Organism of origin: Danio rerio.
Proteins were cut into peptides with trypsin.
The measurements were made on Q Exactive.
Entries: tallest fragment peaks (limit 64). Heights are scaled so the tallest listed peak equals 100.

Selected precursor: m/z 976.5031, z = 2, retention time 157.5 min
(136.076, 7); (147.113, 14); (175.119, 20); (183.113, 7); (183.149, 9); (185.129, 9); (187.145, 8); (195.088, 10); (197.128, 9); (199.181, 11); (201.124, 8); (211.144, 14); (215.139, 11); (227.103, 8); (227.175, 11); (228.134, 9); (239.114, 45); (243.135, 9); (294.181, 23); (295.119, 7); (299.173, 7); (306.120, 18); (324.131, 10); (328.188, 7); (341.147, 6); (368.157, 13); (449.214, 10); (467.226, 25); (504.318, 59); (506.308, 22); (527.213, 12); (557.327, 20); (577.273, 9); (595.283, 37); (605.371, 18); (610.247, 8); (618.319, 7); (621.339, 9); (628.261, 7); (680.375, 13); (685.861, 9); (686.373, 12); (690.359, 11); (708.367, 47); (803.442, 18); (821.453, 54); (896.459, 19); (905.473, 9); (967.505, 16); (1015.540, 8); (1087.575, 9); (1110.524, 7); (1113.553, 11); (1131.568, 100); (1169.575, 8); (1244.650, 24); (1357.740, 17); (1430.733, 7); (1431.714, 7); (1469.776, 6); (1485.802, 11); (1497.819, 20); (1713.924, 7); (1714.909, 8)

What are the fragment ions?
147.113 is y1, 183.149 is int(IP-CO), 199.181 is int(II-CO), 211.144 is int(IP), 227.103 is int(PE), 227.175 is int(II), 228.134 is int(VQ), 239.114 is b2, 294.181 is y2, 341.147 is int(PEN), 368.157 is b3, 449.214 is b4-H2O, 467.226 is b4, 504.318 is y4, 527.213 is int(PENGE), 577.273 is b5-H2O, 595.283 is b5, 605.371 is y5, 628.261 is int(PENGET), 680.375 is a6, 690.359 is b6-H2O, 708.367 is b6, 803.442 is b7-H2O, 821.453 is b7, 905.473 is y8, 967.505 is p-H2O²⁺, 1113.553 is y10-H2O, 1131.568 is y10, 1244.650 is y11, 1357.740 is y12, 1485.802 is y13

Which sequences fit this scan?
HTEVQIIPENGETPLFK
How sure: good, 90%

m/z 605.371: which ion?
m/z 605.371 is identified as y5, representing the last 5 residues (TPLFK), charge 1+.

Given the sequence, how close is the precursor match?
The m/z calculates to 976.5098, so the error is -6.9 ppm.

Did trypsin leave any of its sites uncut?
None present.

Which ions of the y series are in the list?
y1, y2, y4, y5, y8, y10, y11, y12 and y13.